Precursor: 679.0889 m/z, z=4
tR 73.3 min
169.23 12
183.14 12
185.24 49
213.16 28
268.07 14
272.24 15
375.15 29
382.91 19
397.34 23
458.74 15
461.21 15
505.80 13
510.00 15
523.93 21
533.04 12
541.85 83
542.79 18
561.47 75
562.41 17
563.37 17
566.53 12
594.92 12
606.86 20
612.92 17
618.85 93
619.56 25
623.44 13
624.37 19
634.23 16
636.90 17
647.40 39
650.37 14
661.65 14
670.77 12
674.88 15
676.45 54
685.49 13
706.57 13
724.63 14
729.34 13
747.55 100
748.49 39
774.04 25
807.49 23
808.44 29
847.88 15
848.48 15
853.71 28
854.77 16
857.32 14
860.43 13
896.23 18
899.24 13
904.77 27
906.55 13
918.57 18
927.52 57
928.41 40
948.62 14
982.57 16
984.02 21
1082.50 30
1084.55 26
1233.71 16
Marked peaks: 375.15 is y3 +LSR; 561.47 is y4 +W; 676.45 is y5 +D; 747.55 is y6 +A; 860.43 is y7 +I; 685.49 is y12 2+; 904.77 is y16 2+; 982.57 is y18 2+ +GV; 807.49 is b8; 906.55 is b9 +V; 523.93 is b15 3+; 927.52 is b18 2+ +LGD; 618.85 is b18 3+; 984.02 is b19 2+ +I; 918.57 is b18-H2O 2+; 674.88 is prec-H2O 4+; 562.41 is y4 isotope; 748.49 is y6 isotope
Top hit: GIHAEELGVTAEHHSLGDIADWLSR
Reliability: 99%
Intensity explained: 41% | Precursor neutral mass: 2712.326 Da | Order not fixed by the main ion series: G1-L7, T10-H13, H14-S15, L16-D18, L23-R25

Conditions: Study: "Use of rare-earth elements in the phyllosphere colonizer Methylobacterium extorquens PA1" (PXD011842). Material from Methylorubrum extorquens PA1 was analysed. Sample details: strain: PA1; material: bacterial cells. Enzyme: trypsin. Tandem mass spectra were obtained on Orbitrap Fusion by means of HCD fragmentation. The fragment scans are low resolution (about ±0.5 m/z).